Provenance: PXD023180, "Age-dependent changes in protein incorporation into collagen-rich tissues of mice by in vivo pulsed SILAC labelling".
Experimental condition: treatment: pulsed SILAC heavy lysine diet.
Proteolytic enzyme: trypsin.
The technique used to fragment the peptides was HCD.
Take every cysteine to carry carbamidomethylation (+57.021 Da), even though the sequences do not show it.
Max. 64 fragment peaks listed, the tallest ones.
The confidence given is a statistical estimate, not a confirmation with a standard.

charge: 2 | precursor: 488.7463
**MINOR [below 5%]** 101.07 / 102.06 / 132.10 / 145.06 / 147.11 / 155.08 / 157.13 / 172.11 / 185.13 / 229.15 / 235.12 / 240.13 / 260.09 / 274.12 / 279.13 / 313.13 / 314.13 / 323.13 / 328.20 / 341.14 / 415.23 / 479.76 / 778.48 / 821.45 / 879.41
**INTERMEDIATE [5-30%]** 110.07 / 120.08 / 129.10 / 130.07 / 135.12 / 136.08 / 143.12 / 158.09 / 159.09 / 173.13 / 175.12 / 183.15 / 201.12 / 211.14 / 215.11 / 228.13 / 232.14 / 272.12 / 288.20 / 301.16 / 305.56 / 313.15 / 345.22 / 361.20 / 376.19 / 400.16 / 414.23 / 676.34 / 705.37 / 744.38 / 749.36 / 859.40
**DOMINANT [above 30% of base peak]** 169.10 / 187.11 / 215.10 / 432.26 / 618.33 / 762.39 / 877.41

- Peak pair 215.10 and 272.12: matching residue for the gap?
  The gap equals 57.02 and corresponds to glycine (G), which has a residue mass of 57.02.

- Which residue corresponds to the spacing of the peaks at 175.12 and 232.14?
  Difference 57.02, in line with glycine (G) (residue mass 57.02).

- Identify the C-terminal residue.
  Arginine, i.e. R.

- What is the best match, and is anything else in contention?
  VDGSWSIGR - 99%

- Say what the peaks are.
  145.06 -> internal GS; 158.09 -> y1-17; 159.09 -> immonium W; 173.13 -> internal SI-28; 175.12 -> y1; 187.11 -> a2; 201.12 -> internal SI; 215.10 -> b2; 215.11 -> y2-17; 232.14 -> y2; 260.09 -> internal DGS; 272.12 -> b3; 274.12 -> internal SW; 301.16 -> y5-17(2+); 328.20 -> y3-17; 341.14 -> b4-18; 345.22 -> y3; 415.23 -> y4-17; 432.26 -> y4; 618.33 -> y5; 705.37 -> y6; 744.38 -> y7-18; 762.39 -> y7; 859.40 -> y8-18; 877.41 -> y8

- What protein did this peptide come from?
  Collagen alpha-1(XII) chain (Col12a1, Q60847), residues 1204 to 1212; it is shared, with other genes numbering 1.

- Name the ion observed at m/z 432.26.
  The signal at m/z 432.26 corresponds to y4, namely the last 4 residues (SIGR), charge 1+.

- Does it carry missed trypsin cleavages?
  Zero missed sites.

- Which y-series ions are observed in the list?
  y1, y2, y3, y4, y5, y6, y7 and y8.